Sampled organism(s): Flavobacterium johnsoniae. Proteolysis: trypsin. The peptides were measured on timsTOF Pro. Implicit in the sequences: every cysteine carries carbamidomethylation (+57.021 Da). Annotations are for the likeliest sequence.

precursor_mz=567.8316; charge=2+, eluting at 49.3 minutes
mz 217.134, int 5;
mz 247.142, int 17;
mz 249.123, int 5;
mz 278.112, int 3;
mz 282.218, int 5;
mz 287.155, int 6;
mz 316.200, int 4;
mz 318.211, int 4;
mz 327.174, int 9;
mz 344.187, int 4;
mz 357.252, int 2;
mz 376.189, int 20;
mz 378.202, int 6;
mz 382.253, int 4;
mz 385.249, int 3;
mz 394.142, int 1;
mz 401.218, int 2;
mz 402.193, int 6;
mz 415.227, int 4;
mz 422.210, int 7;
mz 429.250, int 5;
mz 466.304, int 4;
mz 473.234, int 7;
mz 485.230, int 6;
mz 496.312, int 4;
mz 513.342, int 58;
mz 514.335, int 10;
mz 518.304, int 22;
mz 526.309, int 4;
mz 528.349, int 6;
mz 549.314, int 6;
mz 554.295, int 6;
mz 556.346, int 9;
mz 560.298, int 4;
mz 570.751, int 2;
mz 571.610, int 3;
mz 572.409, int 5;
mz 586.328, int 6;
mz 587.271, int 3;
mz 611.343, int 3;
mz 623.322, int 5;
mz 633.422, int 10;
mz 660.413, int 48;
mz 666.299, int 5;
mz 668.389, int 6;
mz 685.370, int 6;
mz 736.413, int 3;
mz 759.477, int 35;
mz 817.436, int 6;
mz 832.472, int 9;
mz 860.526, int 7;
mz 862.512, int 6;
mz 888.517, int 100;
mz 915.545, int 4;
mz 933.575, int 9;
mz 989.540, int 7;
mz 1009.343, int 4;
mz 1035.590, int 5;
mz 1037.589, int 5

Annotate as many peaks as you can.
247.142 → b2+
376.189 → b3+
496.312 → y5-NH3+
513.342 → y5+
518.304 → y9++
660.413 → y6+
759.477 → y7+
888.517 → y8+
1035.590 → y9+

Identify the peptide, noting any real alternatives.
VFEVFPVLGK
ID confidence: 0.99

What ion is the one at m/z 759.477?
The ion observed at m/z 759.477 is y7+. It represents the last 7 residues (VFPVLGK), charge 1+.

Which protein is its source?
2TM domain-containing protein (SAMN05444388_102484, A0A1M5JE71), residues 74 to 83.